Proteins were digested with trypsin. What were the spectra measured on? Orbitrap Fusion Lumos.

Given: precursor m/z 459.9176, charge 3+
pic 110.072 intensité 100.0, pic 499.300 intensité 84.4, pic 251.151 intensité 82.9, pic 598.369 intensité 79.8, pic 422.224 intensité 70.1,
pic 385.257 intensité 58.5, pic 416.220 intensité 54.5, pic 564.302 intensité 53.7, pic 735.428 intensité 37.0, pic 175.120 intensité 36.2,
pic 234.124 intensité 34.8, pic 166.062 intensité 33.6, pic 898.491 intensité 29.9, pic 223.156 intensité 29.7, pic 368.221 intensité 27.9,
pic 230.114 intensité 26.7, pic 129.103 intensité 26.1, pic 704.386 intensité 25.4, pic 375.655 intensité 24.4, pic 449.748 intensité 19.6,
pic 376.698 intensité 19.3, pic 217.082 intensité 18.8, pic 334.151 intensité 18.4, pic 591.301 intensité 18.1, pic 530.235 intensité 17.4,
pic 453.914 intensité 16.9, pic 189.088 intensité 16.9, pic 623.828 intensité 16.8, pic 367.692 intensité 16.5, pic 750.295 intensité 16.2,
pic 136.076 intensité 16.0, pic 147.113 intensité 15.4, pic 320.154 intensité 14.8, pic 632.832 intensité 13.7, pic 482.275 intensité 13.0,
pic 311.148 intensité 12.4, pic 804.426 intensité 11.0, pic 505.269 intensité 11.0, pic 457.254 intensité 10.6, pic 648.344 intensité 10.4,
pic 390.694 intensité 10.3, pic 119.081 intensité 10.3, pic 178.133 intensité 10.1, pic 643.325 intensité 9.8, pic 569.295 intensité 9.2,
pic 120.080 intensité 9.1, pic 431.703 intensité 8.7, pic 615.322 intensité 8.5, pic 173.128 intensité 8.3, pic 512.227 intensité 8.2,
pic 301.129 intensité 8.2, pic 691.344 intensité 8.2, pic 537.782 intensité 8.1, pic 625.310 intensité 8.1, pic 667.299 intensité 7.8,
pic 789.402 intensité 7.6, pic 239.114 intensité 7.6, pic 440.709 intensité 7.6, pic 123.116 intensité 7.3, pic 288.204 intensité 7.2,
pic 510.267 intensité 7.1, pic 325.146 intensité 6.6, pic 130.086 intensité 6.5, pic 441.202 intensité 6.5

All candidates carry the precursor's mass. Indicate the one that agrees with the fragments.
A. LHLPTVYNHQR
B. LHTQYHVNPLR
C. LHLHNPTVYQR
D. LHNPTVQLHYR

It is B, LHTQYHVNPLR.

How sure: secure, 99%
Explained peaks: 175.12 [y1] | 288.20 [y2] | 385.26 [y3] | 499.30 [y4] | 598.37 [y5] | 735.43 [y6] | 368.22 [y6++] | 898.49 [y7] | 449.75 [y7++] | 564.30 [y9++] | 632.83 [y10++] | 422.22 [y10+++] | 251.15 [b2] | 643.33 [b5] | 390.69 [b6++] | 482.28 [y4-NH3] | 505.27 [y8-NH3++] | 623.83 [y10-H2O++] | 625.31 [b5-H2O] | 223.16 [a2] | 615.32 [a5] | 453.91 [precursor-H2O+++] | 230.11 [TQ internal] | 239.11 [HT internal] | 301.13 [YH internal] | 530.24 [HTQY internal] | 110.07 [imm H] | 136.08 [imm Y]